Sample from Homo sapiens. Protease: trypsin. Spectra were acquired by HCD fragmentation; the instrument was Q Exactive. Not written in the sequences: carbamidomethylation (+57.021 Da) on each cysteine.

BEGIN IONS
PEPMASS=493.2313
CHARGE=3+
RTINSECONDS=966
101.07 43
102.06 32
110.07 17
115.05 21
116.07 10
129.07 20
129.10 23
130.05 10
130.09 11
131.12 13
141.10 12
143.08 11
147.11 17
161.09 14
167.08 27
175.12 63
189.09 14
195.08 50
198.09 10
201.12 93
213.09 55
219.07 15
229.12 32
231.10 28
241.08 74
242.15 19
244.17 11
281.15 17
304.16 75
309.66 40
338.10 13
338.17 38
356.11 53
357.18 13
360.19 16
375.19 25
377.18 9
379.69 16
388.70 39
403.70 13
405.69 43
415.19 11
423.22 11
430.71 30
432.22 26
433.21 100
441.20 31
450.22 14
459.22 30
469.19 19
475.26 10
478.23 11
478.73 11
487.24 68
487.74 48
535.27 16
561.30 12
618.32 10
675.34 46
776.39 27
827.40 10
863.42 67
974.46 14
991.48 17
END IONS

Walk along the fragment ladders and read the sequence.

From precursor m/z 493.2313 and charge 3+, the neutral mass comes to 1476.672 Da.

y series from the C-terminal end, starting value H2O + H+ (19.018):
y1 175.12: +156.10 = R
y2 304.16: +129.04 = E
y3 433.21: +129.05 = E
y? 675.34: +242.13 = a gap that could be E + L/I, or K + N
y? 776.39: +101.05 = T
y? 863.42: +87.03 = S
y? 991.48: +128.06 = Q
Difference between MH+ and the last y ion: 486.20 = a gap that this step does not resolve

Together the steps give [486.20]QST[242.13]EER, with each open stretch written as its mass.

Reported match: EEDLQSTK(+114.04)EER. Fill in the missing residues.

EEDL weighs 486.196, for the gap of 486.20.
K(+114.04) weighs 242.138, for the gap of 242.13.
Whole peptide: calculated 1476.669 Da, measured 1476.672.

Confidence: secure
What each peak is: 175.12 -> y1; 304.16 -> y2; 433.21 -> y3; 675.34 -> y4; 338.17 -> y4++; 776.39 -> y5; 388.70 -> y5++; 863.42 -> y6; 432.22 -> y6++; 991.48 -> y7; 450.22 -> y10+++; 415.19 -> y3-H2O; 379.69 -> y5-H2O++; 974.46 -> y7-NH3; 487.24 -> y7-H2O++; 487.74 -> y7-NH3++; 241.08 -> b2-H2O; 356.11 -> b3-H2O; 469.19 -> b4-H2O; 102.06 -> a1; 231.10 -> a2; 161.09 -> int ST-CO; 189.09 -> int ST; 201.12 -> int DL-CO; 229.12 -> int DL; 242.15 -> int LQ; 357.18 -> int DLQ; 101.07 -> Q immonium